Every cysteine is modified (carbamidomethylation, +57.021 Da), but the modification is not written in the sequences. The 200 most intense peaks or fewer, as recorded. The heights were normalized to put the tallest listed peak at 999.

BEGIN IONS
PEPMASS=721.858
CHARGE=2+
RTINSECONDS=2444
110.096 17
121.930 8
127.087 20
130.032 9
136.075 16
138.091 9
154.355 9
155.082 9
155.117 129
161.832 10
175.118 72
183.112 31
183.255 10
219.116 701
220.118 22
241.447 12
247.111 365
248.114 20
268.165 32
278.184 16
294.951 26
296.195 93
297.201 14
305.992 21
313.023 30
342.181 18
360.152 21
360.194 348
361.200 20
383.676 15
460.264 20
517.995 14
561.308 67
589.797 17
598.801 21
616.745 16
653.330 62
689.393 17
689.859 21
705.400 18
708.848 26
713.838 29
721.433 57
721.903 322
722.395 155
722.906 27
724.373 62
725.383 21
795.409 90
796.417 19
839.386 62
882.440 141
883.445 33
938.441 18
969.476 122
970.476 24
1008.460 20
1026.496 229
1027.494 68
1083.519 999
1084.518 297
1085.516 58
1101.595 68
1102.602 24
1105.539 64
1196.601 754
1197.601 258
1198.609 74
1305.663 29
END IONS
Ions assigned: 175.12 [y(1) +R], 460.26 [y(3) +WV], 561.31 [y(4) +T], 724.37 [y(5) +Y], 795.41 [y(6) +A], 882.44 [y(7) +S], 969.48 [y(8) +S], 1026.50 [y(9) +G], 1083.52 [y(10) +G], 1196.60 [y(11) +L], 598.80 [y(11)++], 247.11 [b(2) +M[Oxidation]V], 360.19 [b(3) +L], 589.80 [y(11)-H2O++], 183.11 [b(2)-CH4SO], 296.20 [b(3)-CH4SO], 342.18 [b(3)-H2O], 219.12 [a(2)], 689.86 [parent-CH4SO++], 136.08 [immonium Y], 220.12 [a(2) isotope], 248.11 [b(2) isotope], 297.20 [b(3)-CH4SO isotope], 361.20 [b(3) isotope], 725.38 [y(5) isotope], 796.42 [y(6) isotope], 883.45 [y(7) isotope], 970.48 [y(8) isotope], 1027.49 [y(9) isotope], 1084.52 [y(10) isotope], 1085.52 [y(10) 2nd isotope], 1197.60 [y(11) isotope], 1198.61 [y(11) 2nd isotope]
Peptide matches:
* M[Oxidation]VLGGSSAYTWVR (prob. 99%)
Chemical formula: C64H99N17O19S
Theoretical neutral mass: 1441.7024 Da
Share of listed intensity explained: 78%
Protein match: GDP-fucose transporter 1 (SLC35C1, Q96A29)
Location: 329-341
Protein's organism: Homo sapiens
Observed mass: 1441.701 Da
Order not shown by the fragments: M1-V2, W11-V12

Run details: Organism of origin: Homo sapiens. Fragmentation by HCD.